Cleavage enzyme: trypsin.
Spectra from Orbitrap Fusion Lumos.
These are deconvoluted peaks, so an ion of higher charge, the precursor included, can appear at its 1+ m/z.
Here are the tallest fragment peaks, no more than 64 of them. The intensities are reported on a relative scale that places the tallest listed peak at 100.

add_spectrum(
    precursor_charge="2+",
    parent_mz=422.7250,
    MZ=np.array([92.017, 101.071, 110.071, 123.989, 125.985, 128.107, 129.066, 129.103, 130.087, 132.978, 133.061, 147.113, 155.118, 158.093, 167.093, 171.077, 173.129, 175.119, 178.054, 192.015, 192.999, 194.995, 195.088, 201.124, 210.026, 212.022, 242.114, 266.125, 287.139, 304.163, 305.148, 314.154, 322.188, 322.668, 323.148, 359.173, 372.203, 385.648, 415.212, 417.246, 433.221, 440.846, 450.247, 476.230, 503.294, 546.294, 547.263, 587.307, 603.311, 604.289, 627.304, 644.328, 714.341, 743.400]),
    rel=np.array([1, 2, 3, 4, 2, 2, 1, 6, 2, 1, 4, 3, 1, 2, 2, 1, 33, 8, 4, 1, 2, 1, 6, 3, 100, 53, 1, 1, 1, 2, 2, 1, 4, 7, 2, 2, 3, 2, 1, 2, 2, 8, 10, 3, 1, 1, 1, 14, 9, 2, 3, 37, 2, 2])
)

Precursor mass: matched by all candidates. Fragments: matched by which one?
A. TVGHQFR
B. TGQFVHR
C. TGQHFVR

Select A (TVGHQFR).

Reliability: 0.99
Peaks accounted for:
ion	m/z
y1	175.119
y2	322.188
y3	450.247
y4	587.307
y5	644.328
y5 2+	322.668
y6	743.400
y6 2+	372.203
b2	201.124
y1-NH3	158.093
y3-NH3	433.221
y5-NH3	627.304
y5-NH3 2+	314.154
a2	173.129
int GHQ	323.148
Q immonium	101.071
H immonium	110.071